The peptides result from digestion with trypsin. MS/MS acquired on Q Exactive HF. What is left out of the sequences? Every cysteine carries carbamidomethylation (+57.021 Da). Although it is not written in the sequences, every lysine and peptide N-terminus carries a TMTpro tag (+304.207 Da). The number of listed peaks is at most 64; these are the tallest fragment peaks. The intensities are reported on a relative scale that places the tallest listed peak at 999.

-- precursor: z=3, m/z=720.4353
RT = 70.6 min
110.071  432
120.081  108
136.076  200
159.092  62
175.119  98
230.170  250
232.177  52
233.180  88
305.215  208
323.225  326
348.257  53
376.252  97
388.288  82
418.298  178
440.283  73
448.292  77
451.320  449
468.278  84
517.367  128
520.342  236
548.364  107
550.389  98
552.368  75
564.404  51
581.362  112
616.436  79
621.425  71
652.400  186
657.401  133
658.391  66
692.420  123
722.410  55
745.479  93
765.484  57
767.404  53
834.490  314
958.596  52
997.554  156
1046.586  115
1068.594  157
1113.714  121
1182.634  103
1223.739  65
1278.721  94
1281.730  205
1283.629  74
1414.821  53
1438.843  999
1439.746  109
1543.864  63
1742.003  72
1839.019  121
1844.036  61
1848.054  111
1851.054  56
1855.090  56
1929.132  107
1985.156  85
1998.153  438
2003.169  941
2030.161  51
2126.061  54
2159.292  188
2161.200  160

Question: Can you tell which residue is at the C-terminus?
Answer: K = lysine.

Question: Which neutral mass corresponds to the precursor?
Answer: 2158.284 Da; that is (m/z − 1.00728) times 3.

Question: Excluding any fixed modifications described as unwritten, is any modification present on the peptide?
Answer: None.

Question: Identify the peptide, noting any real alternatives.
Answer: LVVEWDKETK
Conf.: very high, 99%
Alternative assignments: none

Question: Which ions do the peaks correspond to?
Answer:
- 451.320: y1
- 305.215: intact tag
- 2159.292: precursor
- 418.298: b1
- 517.367: b2
- 1113.714: y4
- 1046.586: b6
- 745.479: b4
- 616.436: b3
- 552.368: y2
- 1742.003: y9
- 1543.864: y7
- 159.092: immonium W
- 1414.821: y6

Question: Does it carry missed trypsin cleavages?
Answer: Count: 1. Location: after K7.